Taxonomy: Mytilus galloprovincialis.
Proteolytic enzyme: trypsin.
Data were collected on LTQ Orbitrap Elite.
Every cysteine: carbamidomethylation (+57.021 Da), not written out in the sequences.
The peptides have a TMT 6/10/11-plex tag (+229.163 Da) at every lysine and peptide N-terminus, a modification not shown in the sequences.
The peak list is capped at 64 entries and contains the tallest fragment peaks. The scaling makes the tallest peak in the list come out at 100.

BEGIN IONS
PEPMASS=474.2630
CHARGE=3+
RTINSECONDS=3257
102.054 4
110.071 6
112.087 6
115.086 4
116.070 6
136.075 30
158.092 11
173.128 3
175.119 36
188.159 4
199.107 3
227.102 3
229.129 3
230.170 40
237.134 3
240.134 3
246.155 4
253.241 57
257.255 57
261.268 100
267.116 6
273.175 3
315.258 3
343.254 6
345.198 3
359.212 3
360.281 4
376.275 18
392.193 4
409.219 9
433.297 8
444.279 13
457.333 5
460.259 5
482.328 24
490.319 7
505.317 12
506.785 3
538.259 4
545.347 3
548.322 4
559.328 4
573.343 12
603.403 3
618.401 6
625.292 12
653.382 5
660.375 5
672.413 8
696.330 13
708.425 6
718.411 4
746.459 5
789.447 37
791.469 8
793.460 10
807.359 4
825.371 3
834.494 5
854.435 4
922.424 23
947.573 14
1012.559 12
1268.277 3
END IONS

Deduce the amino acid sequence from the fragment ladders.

Given a precursor m/z of 474.2630 and a charge of 3+, the neutral mass equals 1419.767 Da.

y series read C-terminus first; origin at water plus a proton (19.018):
y1 175.119: +156.101 = R
y2 246.155: +71.036 = A
y3 409.219: +163.064 = Y
y4 538.259: +129.040 = E
y5 625.292: +87.033 = S
y6 696.330: +71.038 = A
y7 825.371: +129.041 = E
y8 922.424: +97.053 = P
Remaining mass between the last y ion and MH+: 498.35 = tentatively L/I + R, after taking off the terminal +229.16, order unknown

From a start of one proton (1.007), the b ions read from the N-terminal end:
b1 343.254: +342.247 = L/I with the terminal +229.16
b? 1012.559: +669.305 = unidentified residues
Beyond the last b ion, up to the whole peptide (MH+, less water): 390.20 = unidentified residues

Joining the ladders at b 343.254 and y 922.424: 156.10 = R

Match = IRPEASEYAR, mass (calc.) = 1419.767 Da. Caveat: nothing in these steps tells L from I.

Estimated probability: 0.99
Peak labels:
m/z 175.119: y_1+ +R
m/z 246.155: y_2+ +A
m/z 409.219: y_3+ +Y
m/z 538.259: y_4+ +E
m/z 625.292: y_5+ +S
m/z 696.330: y_6+ +A
m/z 825.371: y_7+ +E
m/z 922.424: y_8+ +P
m/z 343.254: b_1+ +I
m/z 1012.559: b_7+
m/z 506.785: b_7++
m/z 158.092: y_1-NH3+
m/z 229.129: y_2-NH3+
m/z 392.193: y_3-NH3+
m/z 807.359: y_7-H2O+
m/z 482.328: b_2-NH3+
m/z 708.425: b_4-NH3+
m/z 315.258: a_1+
m/z 102.054: imm(E)
m/z 112.087: imm(R-NH3)
m/z 136.075: imm(Y)
m/z 230.170: whole tag